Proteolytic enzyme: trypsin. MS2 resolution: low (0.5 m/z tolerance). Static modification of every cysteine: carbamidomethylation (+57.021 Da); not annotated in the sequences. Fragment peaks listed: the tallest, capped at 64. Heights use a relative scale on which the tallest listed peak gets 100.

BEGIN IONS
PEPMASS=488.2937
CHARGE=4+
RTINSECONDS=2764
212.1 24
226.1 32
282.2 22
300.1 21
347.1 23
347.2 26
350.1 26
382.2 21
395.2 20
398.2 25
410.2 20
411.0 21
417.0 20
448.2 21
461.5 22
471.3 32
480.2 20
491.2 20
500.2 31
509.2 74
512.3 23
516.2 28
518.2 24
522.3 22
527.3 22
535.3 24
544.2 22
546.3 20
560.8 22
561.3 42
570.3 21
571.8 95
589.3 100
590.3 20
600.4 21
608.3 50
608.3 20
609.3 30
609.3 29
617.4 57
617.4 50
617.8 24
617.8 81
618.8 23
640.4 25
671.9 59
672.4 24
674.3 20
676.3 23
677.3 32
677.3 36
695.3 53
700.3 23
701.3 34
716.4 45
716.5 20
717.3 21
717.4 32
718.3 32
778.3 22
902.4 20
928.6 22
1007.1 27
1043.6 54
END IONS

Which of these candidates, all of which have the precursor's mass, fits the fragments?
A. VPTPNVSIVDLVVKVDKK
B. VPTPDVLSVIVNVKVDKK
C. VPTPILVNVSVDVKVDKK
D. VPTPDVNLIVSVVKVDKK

A fits best.

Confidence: 99%
Labelled peaks:
y10++: 571.8
b5: 509.2
y12++: 671.9
y5: 617.4
y9: 1043.6
b7: 695.3
b6: 608.3
y6: 716.4
b7-H2O: 677.3
b12++ or y17+++: 617.8
y14++: 778.3
y9++: 522.3
y8: 928.6
y5-NH3: 600.4
b4: 395.2
b17++: 902.4
b5-H2O: 491.2